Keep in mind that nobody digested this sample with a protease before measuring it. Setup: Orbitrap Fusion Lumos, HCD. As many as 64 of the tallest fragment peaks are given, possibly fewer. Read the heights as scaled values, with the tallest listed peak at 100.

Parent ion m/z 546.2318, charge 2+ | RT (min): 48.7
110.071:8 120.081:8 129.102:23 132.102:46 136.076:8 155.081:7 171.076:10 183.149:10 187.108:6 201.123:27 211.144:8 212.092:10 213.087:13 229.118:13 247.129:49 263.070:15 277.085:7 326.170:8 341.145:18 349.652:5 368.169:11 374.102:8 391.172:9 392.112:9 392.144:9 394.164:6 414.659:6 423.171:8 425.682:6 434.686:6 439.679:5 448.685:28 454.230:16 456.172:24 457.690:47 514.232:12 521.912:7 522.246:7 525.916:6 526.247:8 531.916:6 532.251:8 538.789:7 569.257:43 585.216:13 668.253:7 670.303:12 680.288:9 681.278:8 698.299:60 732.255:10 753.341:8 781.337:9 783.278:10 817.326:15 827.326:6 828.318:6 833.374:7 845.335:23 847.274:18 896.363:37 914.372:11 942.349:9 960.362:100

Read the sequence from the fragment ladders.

The precursor m/z of 546.2318 at charge 2+ translates to a neutral mass of 1090.449 Da.

Here is the y series, read from the C-terminus and starting from water plus a proton (19.018):
y1 132.102: +113.084 = L/I
y2 247.129: +115.027 = D
y3 394.164: +147.035 = M(+15.99)
Step from the final y ion to the whole peptide (MH+): 697.29 = a stretch that the mass alone does not identify

The b-ion series, read from the N-terminus, with a start of 1.007 (one proton):
b2 211.144: +210.137 = a gap (could be L/I + P, in either order)
b3 326.170: +115.026 = D
b4 454.230: +128.060 = Q
b5 569.257: +115.027 = D
b6 698.299: +129.042 = E
b7 845.335: +147.036 = M(+15.99)
b8 960.362: +115.027 = D
Gap from the last b ion to MH+ - H2O: 113.08 = L/I

Together the steps give [gap 210.137]DQDEM(ox)DL, with each open stretch written as its mass. Leu and Ile weigh the same, so both are written L.

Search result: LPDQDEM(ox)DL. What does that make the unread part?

210.137: LP, 210.137 by calculation
Peptide mass: 1090.449 Da (calculated).

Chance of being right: 90%
Next best: PLDQDEM(ox)DL, probability 10%
Ions assigned (best match): y1 +L (132.102), y2 +D (247.129), y3 +M(ox) (394.164), b2 +LP (211.144), b3 +D (326.170), b4 +Q (454.230), b5 +D (569.257), b6 +E (698.299), b7 +M(ox) (845.335), b8 +D (960.362), y2-H2O (229.118), y7-CH4SO (817.326), y8-CH4SO (914.372), b6-H2O (680.288), b6-NH3 (681.278), b7-CH4SO (781.337), b7-H2O (827.326), b8-CH4SO (896.363), b8-H2O (942.349), a2 (183.149), a6 (670.303), p-CH4SO²⁺ (514.232), int(PD) (213.087), int(M(ox)D) (263.070), int(EM(ox)) (277.085), int(PDQ) (341.145), int(DEM(ox)-H2O) (374.102), int(DEM(ox)) (392.112), int(PDQD) (456.172), int(PDQDE) (585.216), int(PDQDEM(ox)) (732.255)